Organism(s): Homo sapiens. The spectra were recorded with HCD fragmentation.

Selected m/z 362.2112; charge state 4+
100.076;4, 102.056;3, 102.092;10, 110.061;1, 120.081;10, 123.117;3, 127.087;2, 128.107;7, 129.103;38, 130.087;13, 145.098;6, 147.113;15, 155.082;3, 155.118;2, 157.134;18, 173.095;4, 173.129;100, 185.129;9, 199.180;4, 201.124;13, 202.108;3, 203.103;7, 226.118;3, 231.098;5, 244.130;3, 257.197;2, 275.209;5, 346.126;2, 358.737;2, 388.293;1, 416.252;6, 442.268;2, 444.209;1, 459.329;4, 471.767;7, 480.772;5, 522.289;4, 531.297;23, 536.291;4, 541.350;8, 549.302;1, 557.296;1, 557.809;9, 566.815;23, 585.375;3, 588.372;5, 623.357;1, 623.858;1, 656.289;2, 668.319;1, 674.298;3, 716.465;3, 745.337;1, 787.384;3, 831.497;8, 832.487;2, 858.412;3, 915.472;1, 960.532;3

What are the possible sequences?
{"SLLATEDKEALKK": "very high"}

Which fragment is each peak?
102.056 imm E, 129.103 y1-H2O, 130.087 y1-NH3, 147.113 y1, 157.134 internal LA-CO, 173.129 a2, 185.129 internal LA, 201.124 b2, 203.103 internal TE-CO, 231.098 internal TE, 244.130 internal DK, 257.197 y2-H2O, 275.209 y2, 346.126 internal TED, 358.737 y6++, 388.293 y3, 416.252 y7++, 442.268 internal KEAL, 444.209 internal DKEA, 459.329 y4, 471.767 y8-H2O++, 480.772 y8++, 522.289 y9-H2O++, 531.297 y9++, 557.809 y10-H2O++, 566.815 y10++, 588.372 y5, 623.357 y11++, 623.858 y11++ M+1, 716.465 y6, 831.497 y7, 960.532 y8

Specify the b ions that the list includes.
b2.

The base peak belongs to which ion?
That peak, m/z 173.129, is a2: the first 2 residues (SL), charge 1+, minus CO.

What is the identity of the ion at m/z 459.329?
Peak m/z 459.329 -> y4: the last 4 residues (ALKK), charge 1+.

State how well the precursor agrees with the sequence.
Theoretical m/z 362.2107; mass error +1.4 ppm.